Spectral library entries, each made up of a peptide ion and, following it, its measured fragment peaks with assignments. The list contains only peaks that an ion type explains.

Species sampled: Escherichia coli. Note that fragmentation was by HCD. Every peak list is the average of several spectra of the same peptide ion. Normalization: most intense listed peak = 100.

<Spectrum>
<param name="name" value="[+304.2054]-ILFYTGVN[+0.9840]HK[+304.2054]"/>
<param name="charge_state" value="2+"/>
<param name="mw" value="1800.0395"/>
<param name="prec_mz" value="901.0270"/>
<mz>110.073 305.212 418.297 451.319 531.382 588.381 678.448 1270.668 1383.741</mz>
<intensity>32.0 49.4 100.0 42.9 35.4 42.6 16.6 13.7 17.7</intensity>
<label>"immonium H" "tag ion" "b1" "y1" "b2" "y2" "b3" "y8" "y9"</label>
</Spectrum>
Posterior probability: 0.99

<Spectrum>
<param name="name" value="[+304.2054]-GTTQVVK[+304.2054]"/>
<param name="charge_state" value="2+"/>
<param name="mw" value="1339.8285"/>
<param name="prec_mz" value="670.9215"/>
<mz>305.211 362.234 445.272 451.319 463.282 546.322 550.388 564.331 649.461 664.396 674.381 692.391 763.466 791.460 890.529</mz>
<intensity>36.4 61.5 17.3 100.0 29.0 14.1 44.0 21.8 17.5 16.8 22.6 88.5 18.3 76.1 42.9</intensity>
<label>"tag ion" "b1" "b2-H2O" "y1" "b2" "b3-H2O" "y2" "b3" "y3" "a4" "b4-H2O" "b4" "a5" "b5" "b6"</label>
</Spectrum>
Posterior probability: 0.99

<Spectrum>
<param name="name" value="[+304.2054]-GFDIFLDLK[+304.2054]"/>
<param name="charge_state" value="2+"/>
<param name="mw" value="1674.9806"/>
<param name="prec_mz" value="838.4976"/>
<mz>305.212 362.234 451.319 481.310 509.304 564.404 624.332 679.432 737.417 884.485 997.568 1112.598</mz>
<intensity>30.2 38.0 54.6 18.5 15.0 40.8 100.0 10.5 39.9 27.9 10.7 34.1</intensity>
<label>"tag ion" "b1" "y1" "a2" "b2" "y2" "b3" "y3" "b4" "b5" "b6" "b7"</label>
</Spectrum>
Posterior probability: 0.99

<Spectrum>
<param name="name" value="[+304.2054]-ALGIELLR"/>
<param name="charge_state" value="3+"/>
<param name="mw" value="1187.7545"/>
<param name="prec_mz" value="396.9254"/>
<mz>102.056 143.119 158.094 171.114 175.120 215.141 243.134 271.179 288.205 300.158 305.212 348.256 376.250 401.291 489.336 512.323 530.335 546.358 700.441</mz>
<intensity>13.5 36.1 9.7 14.7 56.9 14.6 11.6 17.3 14.9 8.4 14.5 11.5 100.0 25.8 13.0 7.6 50.4 30.6 25.6</intensity>
<label>"immonium E" "int LG-CO" "y1-NH3" "int LG" "y1" "y5^3+" "int IE" "y2-NH3" "y2" "int GIE" "tag ion" "a1" "b1" "y3" "b2" "y4-H2O" "y4" "b3" "y6"</label>
</Spectrum>
Posterior probability: 0.99